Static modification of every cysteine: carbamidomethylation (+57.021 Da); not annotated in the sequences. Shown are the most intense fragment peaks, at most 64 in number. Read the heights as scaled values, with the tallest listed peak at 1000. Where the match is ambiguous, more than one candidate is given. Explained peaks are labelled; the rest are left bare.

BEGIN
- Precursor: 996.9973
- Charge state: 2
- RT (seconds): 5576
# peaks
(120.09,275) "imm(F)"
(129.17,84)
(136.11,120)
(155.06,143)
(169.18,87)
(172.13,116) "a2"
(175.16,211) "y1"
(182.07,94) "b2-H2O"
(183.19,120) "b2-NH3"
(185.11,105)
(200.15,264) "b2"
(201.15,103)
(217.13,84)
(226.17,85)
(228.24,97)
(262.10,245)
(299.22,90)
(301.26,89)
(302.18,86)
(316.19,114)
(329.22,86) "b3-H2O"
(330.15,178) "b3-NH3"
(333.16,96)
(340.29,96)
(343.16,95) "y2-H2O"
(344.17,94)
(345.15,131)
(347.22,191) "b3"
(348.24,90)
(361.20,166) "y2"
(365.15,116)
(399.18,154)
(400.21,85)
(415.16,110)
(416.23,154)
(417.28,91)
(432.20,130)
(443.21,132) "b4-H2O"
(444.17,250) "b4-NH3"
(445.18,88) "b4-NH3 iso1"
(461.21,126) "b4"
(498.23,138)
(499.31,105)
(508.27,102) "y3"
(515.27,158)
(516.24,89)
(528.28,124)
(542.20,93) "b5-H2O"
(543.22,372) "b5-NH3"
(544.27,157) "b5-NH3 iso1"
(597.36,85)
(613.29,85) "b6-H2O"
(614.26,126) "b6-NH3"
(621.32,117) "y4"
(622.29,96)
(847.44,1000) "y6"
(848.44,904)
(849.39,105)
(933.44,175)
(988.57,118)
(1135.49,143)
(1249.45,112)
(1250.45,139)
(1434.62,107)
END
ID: QAFNVAIDATDPELFWR 99%
PTMs: none | Molecular formula: C92H133N23O27 | Precursor mass error: +3.0 ppm | Measured neutral mass: 1991.980 Da | Order not fixed by the main ion series: Q1-A2, V5-D11, P12-E13

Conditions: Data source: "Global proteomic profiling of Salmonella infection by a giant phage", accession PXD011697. Organism(s): Salmonella phage SPN3US. Sample details: material: cells; medium: M9CA medium with glucose. Cleaved with trypsin. Instrument of acquisition: Orbitrap Fusion Lumos. Fragment masses are of low resolution, good to about 0.5 m/z.